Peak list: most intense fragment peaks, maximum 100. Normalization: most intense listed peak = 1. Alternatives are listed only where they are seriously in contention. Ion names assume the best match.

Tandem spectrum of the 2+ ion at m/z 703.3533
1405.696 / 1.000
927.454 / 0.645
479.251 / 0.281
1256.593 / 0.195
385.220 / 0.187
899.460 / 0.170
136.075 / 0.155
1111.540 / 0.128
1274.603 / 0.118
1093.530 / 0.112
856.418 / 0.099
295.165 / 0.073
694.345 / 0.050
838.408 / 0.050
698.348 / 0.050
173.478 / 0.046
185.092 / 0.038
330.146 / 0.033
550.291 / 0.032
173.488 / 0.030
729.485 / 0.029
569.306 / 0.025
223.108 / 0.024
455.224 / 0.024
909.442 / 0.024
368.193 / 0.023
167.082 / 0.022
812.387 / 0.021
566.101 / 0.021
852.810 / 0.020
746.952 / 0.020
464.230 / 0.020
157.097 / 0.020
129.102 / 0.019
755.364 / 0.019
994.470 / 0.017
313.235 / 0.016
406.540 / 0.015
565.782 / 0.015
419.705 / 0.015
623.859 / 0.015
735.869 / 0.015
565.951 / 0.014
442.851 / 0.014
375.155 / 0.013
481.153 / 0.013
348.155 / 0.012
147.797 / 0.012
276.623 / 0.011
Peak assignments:
y2 295.165
y4 479.251
y5 550.291
b3 385.220
b5 569.306
b6 698.348
b7 755.364
b8 856.418
b9 927.454
b9^2 464.230
b11 1111.540
b12 1274.603
b3-NH3 368.193
b8-H2O 838.408
b8-H2O^2 419.705
b9-H2O 909.442
b9-H2O^2 455.224
b11-H2O 1093.530
b12-H2O 1256.593
a9 899.460
precursor-H2O^2 694.345
precursor 1405.696
PS-CO internal 157.097
PS-H2O internal 167.082
PS internal 185.092
PSY-H2O internal 330.146
PSY internal 348.155
Imm-Y 136.075
Peptide call: RLDPSEGTAPSYL
Posterior probability: 99%
Molecular formula: C61H96N16O22
Calculated monoisotopic mass: 1404.6885 Da
Explained intensity: 90%
Bonds covered: 8 of 12
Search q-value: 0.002
From protein: Transcription factor COE3 (EBF3, Q9H4W6)

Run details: The biological material was derived from Homo sapiens. Digestion: none; peptides measured without protease treatment. Tandem mass spectra were obtained on Orbitrap Fusion.